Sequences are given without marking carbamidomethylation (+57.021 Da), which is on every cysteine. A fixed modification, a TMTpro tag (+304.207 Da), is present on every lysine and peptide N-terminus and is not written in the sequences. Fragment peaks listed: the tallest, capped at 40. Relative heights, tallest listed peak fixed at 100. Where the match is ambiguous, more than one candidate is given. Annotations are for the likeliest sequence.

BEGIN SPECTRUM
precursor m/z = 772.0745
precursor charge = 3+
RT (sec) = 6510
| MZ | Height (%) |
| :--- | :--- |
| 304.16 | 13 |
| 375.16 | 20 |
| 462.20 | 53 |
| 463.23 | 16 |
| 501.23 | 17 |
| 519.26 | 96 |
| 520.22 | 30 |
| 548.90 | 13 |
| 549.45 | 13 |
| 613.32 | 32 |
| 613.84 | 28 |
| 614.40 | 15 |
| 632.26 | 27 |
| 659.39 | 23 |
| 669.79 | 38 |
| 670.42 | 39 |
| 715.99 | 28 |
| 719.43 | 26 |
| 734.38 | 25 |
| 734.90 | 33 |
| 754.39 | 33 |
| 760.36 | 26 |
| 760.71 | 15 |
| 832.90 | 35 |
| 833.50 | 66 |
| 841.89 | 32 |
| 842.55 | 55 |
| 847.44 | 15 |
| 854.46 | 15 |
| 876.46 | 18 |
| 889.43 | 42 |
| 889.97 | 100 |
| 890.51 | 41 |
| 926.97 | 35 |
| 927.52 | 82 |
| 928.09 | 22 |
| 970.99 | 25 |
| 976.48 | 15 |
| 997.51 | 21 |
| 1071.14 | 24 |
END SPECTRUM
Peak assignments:
| m/z | ion |
|---|---|
| 304.16 | y2 |
| 375.16 | y3 |
| 462.20 | y4 |
| 519.26 | y5 |
| 632.26 | y6 |
| 719.43 | y7 |
| 847.44 | y8 |
| 976.48 | y9 |
| 854.46 | b5 |
| 548.90 | b7^2+ |
| 669.79 | b9^2+ |
| 734.38 | b10^2+ |
| 841.89 | b12^2+ |
| 926.97 | b14^2+ |
| 970.99 | b15^2+ |
| 501.23 | y5-H2O |
| 832.90 | b12-H2O^2+ |
| 889.43 | b13-H2O^2+ |
| 463.23 | y4 iso1 |
| 520.22 | y5 iso1 |
Top candidate: AITTYIEELEQSLGSAER 99%
Modifications: only the fixed ones; Molecular formula: C94[13C]7H165N23[15N]2O36; Calculated mass: 2313.2025 Da; Intensity explained: 45%; Bonds covered: 10 of 17; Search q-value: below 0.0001; Source protein: DNA double-strand break repair Rad50 ATPase (KY5_6483, A0A291QIF9); Location: 400-417; Protein's organism: Streptomyces formicae; Precursor neutral mass: 2313.202 Da; Stretches of unproven order: A1-Y5, I6-E7, E8-L9, E17-R18

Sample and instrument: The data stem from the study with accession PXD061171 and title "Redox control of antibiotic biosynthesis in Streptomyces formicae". Species of origin: Streptomyces formicae. Conditions of this sample: material: whole-cell biomass; medium: SFM agar; time: 5 days growth. Protease: trypsin. Fragment spectra were generated by CID and measured on Orbitrap Eclipse. Fragment m/z values are accurate only to about 0.5.